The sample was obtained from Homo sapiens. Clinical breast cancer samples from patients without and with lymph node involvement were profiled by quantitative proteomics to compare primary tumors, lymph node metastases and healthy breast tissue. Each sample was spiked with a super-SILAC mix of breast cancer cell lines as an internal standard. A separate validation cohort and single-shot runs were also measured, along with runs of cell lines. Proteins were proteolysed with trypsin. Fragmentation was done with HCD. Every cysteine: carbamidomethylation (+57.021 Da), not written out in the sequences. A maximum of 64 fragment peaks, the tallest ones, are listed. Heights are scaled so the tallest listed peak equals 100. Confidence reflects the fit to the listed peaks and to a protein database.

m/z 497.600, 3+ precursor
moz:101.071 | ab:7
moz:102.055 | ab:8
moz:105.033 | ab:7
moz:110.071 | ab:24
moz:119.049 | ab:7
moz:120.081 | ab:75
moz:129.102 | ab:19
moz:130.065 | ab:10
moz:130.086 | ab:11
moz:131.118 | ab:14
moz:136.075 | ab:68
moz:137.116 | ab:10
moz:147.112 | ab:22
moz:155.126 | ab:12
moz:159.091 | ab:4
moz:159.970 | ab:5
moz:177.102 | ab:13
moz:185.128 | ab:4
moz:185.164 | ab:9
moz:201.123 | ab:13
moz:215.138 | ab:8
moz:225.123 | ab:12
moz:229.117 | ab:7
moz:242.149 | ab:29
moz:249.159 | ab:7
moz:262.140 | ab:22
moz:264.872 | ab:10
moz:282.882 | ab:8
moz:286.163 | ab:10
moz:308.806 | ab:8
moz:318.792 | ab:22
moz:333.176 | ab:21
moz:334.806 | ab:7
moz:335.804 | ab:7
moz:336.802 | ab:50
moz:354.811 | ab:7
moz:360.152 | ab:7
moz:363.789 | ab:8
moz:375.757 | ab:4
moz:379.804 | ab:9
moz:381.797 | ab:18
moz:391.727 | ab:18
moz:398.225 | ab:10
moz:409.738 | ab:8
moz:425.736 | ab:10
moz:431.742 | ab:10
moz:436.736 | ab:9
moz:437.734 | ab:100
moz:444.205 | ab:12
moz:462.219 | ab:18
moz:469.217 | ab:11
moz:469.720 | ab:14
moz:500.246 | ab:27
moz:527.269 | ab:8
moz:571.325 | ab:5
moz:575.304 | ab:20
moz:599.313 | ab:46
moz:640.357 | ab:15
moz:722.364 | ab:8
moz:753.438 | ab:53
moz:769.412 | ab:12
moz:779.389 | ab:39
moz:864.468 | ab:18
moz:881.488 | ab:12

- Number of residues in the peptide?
  A total of 13 residues.

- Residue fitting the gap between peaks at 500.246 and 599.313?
  The spacing of 99.067 matches valine (V), whose residue mass is 99.068.

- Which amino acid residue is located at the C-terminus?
  Lysine, K.

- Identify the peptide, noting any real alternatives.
  - KQQDVLGFLEAN(+0.98)K | confident

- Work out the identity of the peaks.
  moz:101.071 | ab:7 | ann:imm. Q
moz:102.055 | ab:8 | ann:imm. E
moz:105.033 | ab:7 | ann:n/a
moz:110.071 | ab:24 | ann:n/a
moz:119.049 | ab:7 | ann:n/a
moz:120.081 | ab:75 | ann:b_2-H2O++
moz:129.102 | ab:19 | ann:y_1-H2O
moz:130.065 | ab:10 | ann:n/a
moz:130.086 | ab:11 | ann:y_1-NH3
moz:131.118 | ab:14 | ann:n/a
moz:136.075 | ab:68 | ann:n/a
moz:137.116 | ab:10 | ann:n/a
moz:147.112 | ab:22 | ann:y_1
moz:155.126 | ab:12 | ann:n/a
moz:159.091 | ab:4 | ann:n/a
moz:159.970 | ab:5 | ann:n/a
moz:177.102 | ab:13 | ann:n/a
moz:185.128 | ab:4 | ann:n/a
moz:185.164 | ab:9 | ann:n/a
moz:201.123 | ab:13 | ann:n/a
moz:215.138 | ab:8 | ann:n/a
moz:225.123 | ab:12 | ann:n/a
moz:229.117 | ab:7 | ann:n/a
moz:242.149 | ab:29 | ann:n/a
moz:249.159 | ab:7 | ann:n/a
moz:262.140 | ab:22 | ann:y_2
moz:264.872 | ab:10 | ann:n/a
moz:282.882 | ab:8 | ann:n/a
moz:286.163 | ab:10 | ann:n/a
moz:308.806 | ab:8 | ann:n/a
moz:318.792 | ab:22 | ann:n/a
moz:333.176 | ab:21 | ann:y_3
moz:334.806 | ab:7 | ann:n/a
moz:335.804 | ab:7 | ann:n/a
moz:336.802 | ab:50 | ann:n/a
moz:354.811 | ab:7 | ann:n/a
moz:360.152 | ab:7 | ann:n/a
moz:363.789 | ab:8 | ann:n/a
moz:375.757 | ab:4 | ann:n/a
moz:379.804 | ab:9 | ann:n/a
moz:381.797 | ab:18 | ann:n/a
moz:391.727 | ab:18 | ann:n/a
moz:398.225 | ab:10 | ann:n/a
moz:409.738 | ab:8 | ann:n/a
moz:425.736 | ab:10 | ann:n/a
moz:431.742 | ab:10 | ann:n/a
moz:436.736 | ab:9 | ann:n/a
moz:437.734 | ab:100 | ann:y_8-H2O++
moz:444.205 | ab:12 | ann:y_4-H2O
moz:462.219 | ab:18 | ann:y_4
moz:469.217 | ab:11 | ann:n/a
moz:469.720 | ab:14 | ann:n/a
moz:500.246 | ab:27 | ann:b_4
moz:527.269 | ab:8 | ann:n/a
moz:571.325 | ab:5 | ann:n/a
moz:575.304 | ab:20 | ann:y_5
moz:599.313 | ab:46 | ann:b_5
moz:640.357 | ab:15 | ann:n/a
moz:722.364 | ab:8 | ann:y_6
moz:753.438 | ab:53 | ann:n/a
moz:769.412 | ab:12 | ann:b_7
moz:779.389 | ab:39 | ann:y_7
moz:864.468 | ab:18 | ann:n/a
moz:881.488 | ab:12 | ann:n/a